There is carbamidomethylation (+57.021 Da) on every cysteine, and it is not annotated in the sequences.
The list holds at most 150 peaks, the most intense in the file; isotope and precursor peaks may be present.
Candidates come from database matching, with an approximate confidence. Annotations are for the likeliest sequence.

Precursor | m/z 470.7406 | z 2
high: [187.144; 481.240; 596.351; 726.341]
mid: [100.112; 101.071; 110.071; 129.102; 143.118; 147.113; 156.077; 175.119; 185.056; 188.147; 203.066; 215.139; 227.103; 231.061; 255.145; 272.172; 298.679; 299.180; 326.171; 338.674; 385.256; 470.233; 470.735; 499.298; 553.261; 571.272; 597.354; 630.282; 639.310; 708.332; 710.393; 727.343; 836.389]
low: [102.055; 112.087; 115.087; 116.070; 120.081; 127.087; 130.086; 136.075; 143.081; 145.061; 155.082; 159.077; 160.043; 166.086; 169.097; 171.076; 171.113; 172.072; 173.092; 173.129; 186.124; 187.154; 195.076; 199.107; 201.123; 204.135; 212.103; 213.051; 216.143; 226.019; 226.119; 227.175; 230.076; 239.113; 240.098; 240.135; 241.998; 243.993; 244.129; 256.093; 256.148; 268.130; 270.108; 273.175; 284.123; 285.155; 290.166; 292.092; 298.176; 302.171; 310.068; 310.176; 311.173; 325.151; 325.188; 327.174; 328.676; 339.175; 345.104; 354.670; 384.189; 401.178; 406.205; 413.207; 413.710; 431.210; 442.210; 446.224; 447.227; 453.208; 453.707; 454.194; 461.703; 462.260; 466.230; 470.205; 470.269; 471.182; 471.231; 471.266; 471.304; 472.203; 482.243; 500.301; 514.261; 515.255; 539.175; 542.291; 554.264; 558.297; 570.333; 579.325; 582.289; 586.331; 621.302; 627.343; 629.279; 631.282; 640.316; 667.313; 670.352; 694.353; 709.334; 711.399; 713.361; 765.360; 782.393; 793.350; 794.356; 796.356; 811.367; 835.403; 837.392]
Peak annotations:
ion	m/z
y1	156.077
y2	255.145
y3	384.189
y4	481.240
y5	582.289
y6	639.310
y7	726.341
b2	215.139
b3	302.171
y6-H2O	621.302
y7-H2O	708.332
y7-H2O++	354.670
a2	187.144
int. SG	145.061
int. GT	159.077
int. TP-CO	171.113
int. LS-CO	173.129
int. TP	199.107
int. LS	201.123
int. PE	227.103
int. PEV	326.171
imm E	102.055
imm H	110.071
a2 iso1	188.147
b2 iso1	216.143
y2 iso1	256.148
int. PEV iso1	327.174
y4 iso1	482.243
y6 iso1	640.316
y7-H2O iso1	709.334
y7 iso1	727.343
Top hit: TLSGTPEVH 0.99
Mods: none | Formula: C40H65N11O15 | Calculated mass: 939.4662 Da | Error: +0.5 ppm | Bond coverage: 7 of 8 | From protein: Collagen alpha-3(VI) chain (COL6A3, P12111) | Residues the ladder does not order: T1-L2

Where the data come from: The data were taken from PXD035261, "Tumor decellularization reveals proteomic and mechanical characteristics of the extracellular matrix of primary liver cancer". Origin (species): Homo sapiens. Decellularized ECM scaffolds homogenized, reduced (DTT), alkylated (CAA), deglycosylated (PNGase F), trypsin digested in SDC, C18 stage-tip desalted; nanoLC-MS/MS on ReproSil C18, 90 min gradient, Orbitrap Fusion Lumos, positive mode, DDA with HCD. Cleaved with trypsin. Acquisition details: instrument Orbitrap Fusion Lumos, fragmentation HCD.